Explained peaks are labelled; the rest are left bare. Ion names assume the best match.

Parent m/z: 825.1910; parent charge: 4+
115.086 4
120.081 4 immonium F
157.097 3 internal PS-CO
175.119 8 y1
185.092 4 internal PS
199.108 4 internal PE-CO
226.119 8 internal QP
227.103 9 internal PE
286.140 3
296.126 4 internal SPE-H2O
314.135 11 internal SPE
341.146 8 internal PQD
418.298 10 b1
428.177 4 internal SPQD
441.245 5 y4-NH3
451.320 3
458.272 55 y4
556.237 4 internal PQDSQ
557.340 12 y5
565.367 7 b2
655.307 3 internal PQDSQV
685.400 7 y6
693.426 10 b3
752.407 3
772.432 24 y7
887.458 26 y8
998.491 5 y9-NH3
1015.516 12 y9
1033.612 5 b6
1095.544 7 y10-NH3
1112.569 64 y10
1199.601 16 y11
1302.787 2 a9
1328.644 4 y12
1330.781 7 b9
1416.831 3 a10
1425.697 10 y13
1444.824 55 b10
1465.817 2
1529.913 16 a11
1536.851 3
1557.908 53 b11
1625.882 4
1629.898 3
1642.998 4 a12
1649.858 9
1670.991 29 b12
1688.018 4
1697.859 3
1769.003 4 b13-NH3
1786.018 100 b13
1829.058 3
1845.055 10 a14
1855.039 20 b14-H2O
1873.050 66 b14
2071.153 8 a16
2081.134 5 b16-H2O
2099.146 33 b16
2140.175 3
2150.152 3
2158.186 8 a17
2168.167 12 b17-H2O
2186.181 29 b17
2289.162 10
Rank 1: [TMTpro]-LFQPSRPSLNLLDSPESPQDSQVPSVR
Confidence: confident, 99%
Modified residues: a TMTpro tag on the N-terminus | Mass error: +0.7 ppm | Share of listed intensity explained: 93% | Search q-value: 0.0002

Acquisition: Taxonomy: Rattus norvegicus. Experimental condition: material: hippocampus; time: aged (70 weeks old at start); tmt mix: ethanol gavage and water gavage rats; fraction: 10. The protein sample was treated with trypsin for digestion. Instrument of acquisition: Q Exactive HF.